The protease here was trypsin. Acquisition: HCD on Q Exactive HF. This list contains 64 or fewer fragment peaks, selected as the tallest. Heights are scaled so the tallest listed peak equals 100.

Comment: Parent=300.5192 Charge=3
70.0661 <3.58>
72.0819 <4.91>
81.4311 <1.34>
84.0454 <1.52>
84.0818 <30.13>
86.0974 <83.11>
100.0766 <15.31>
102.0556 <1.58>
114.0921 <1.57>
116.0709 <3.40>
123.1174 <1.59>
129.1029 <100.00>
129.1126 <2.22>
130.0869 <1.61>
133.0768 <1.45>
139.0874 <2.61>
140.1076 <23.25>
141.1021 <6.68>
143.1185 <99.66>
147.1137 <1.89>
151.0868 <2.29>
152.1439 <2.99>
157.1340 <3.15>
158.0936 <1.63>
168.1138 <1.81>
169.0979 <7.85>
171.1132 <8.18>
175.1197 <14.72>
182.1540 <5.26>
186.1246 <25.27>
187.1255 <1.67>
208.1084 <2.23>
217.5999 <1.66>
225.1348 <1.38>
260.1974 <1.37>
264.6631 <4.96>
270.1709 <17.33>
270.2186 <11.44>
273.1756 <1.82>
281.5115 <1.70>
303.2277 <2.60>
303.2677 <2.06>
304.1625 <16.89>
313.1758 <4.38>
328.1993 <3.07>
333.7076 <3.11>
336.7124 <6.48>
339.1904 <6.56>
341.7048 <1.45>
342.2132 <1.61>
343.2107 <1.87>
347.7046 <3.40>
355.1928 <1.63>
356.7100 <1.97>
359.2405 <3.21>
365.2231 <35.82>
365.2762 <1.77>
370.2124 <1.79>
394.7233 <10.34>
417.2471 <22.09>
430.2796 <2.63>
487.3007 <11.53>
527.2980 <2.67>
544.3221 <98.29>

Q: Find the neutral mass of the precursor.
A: 898.536 Da, i.e. (m/z − 1.00728) × 3.

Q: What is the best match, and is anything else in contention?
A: GLGKGGAK(prop)R - fairly confident

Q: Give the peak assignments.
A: y1 175.1197; y2 359.2405; y3 430.2796; y4 487.3007; y5 544.3221; y6++ 336.7124; y7++ 365.2231; y8+++ 281.5115; b2 171.1132; y1-NH3 158.0936; y2-NH3 342.2132; y5-NH3 527.2980; y6-NH3++ 328.1993; y7-NH3++ 356.7100; a2 143.1185; int(GK) 186.1246; int(GGAK(prop)) 370.2124; imm K-NH3 84.0818; imm L/I 86.0974; imm R 129.1126; int(GK) iso1 187.1255